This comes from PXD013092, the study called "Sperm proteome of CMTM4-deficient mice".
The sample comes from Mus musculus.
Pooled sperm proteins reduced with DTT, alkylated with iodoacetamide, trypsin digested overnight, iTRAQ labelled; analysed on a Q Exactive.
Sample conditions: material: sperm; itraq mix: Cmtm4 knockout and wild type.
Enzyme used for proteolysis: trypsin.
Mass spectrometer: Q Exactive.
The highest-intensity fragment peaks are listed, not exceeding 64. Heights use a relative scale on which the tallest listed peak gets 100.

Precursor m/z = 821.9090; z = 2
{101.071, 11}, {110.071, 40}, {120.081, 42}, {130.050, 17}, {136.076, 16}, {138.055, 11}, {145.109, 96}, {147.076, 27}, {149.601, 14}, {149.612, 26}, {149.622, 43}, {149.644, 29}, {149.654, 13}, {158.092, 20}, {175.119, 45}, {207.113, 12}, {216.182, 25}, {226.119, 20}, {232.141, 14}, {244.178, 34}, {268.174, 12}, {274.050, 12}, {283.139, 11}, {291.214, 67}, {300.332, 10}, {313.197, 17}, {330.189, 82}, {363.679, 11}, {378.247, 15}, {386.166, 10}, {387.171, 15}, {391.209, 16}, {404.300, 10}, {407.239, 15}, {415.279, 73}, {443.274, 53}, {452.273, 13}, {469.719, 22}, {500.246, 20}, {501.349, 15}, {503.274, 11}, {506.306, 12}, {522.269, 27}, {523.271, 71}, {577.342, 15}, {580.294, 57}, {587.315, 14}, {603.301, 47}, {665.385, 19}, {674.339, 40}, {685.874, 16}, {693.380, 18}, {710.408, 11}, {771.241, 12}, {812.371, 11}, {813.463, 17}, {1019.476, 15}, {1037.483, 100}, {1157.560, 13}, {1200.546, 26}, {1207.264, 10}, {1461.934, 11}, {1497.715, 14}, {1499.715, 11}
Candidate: [+144.1021]-ANIYPQGFVSC[+57.0215]SR
Chance of being right: 90%
Alternative assignments: nothing close
Mods: an iTRAQ 4-plex tag on the N-terminus and carbamidomethylation on C11
Elemental formula: C69[13C]3H111N20[15N]O21S
Calculated mass: 1641.8055 Da
Mass error: -1.3 ppm
Share of listed intensity explained: 36%
Bond coverage: 5 of 12
Measured neutral mass: 1641.803 Da
Residues whose order the peaks leave open: A1-N2, P5-Q6, G7-S12
Marked peaks:
101.071 → Q immonium
120.081 → F immonium
136.076 → Y immonium
145.109 → cleaved tag
158.092 → y1-NH3
175.119 → y1
283.139 → internal PQG
330.189 → b2
415.279 → a3
443.274 → b3
812.371 → y7
1019.476 → y9-H2O
1037.483 → y9
1200.546 → y10